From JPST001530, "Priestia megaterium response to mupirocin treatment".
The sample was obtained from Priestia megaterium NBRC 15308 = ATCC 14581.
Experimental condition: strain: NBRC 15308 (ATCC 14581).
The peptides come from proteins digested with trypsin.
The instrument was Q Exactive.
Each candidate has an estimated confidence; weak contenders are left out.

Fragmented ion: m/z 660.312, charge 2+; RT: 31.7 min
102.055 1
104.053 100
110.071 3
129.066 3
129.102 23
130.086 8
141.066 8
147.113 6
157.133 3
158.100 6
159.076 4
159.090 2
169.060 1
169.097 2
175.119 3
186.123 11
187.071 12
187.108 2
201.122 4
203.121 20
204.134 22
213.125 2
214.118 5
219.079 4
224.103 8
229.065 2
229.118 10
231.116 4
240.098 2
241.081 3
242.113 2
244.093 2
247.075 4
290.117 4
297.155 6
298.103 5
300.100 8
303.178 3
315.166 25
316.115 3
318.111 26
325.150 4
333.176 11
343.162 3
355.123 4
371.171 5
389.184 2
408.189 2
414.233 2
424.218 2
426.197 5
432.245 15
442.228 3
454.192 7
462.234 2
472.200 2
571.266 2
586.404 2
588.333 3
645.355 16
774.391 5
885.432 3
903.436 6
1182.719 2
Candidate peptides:
1. ADMVEEGGVVEGK (prob. 99%)
PTMs: none; Monoisotopic mass: 1318.6075 Da; Backbone bonds with an ion: 10 of 12; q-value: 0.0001; Protein match: Putative gamma-glutamylcyclotransferase ykqA (BG04_3491, A0A0B6AIZ2); Position in protein: 183-195; Measured neutral mass: 1318.609 Da; Order not fixed by the main ion series: A1-D2, G8-V9
Peak labels: 104.053 is imm M, 318.111 is b3, 315.166 is y3-H2O, 129.102 is y1-H2O, 204.134 is y2, 203.121 is int MV-CO, 645.355 is y7, 432.245 is y4, 187.071 is b2, 333.176 is y3, 186.123 is y2-H2O, 229.118 is int VE, 130.086 is y1-NH3, 300.100 is b3-H2O, 147.113 is y1, 903.436 is y9, 298.103 is int EEG-H2O, 774.391 is y8, 214.118 is int GGV, 290.117 is a3, 159.076 is a2, 201.122 is int VE-CO, 231.116 is int MV, 219.079 is int DM-CO, 247.075 is int DM, 316.115 is int EEG, 885.432 is y9-H2O, 343.162 is int EGGV, 588.333 is y6, 187.108 is y2-NH3, 414.233 is y4-H2O, 244.093 is int EGG, 169.060 is b2-H2O, 102.055 is imm E